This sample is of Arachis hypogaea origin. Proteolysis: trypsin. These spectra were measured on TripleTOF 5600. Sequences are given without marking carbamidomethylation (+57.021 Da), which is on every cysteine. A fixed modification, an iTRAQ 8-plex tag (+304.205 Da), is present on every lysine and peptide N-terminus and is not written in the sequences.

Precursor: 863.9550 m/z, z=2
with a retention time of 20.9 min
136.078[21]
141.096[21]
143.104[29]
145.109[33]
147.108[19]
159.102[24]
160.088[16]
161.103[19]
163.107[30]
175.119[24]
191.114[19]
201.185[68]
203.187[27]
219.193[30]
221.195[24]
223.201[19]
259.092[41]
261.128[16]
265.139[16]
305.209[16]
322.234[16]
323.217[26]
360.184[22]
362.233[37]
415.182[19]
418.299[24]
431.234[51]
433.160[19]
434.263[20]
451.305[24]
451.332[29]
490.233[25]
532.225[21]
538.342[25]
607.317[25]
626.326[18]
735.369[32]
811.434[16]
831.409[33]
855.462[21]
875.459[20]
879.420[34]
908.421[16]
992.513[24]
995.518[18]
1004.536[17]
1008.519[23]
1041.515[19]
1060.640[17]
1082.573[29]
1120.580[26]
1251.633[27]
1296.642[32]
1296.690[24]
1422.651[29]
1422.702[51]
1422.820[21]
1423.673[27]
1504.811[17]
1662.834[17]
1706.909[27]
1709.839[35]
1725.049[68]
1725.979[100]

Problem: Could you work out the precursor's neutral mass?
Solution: Neutral mass: 1725.895 Da; formula: (m/z − 1.00728) × 2.

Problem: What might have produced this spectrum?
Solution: GNMQLFSVDQQR
Confidence in the match: confident

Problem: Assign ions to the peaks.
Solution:
ion	m/z
y1	175.119
y3	431.234
y7	879.420
y8	992.513
y9	1120.580
y10	1251.633
b1	362.233
b3	607.317
b4	735.369
b6	995.518
b7	1082.573
b9	1296.642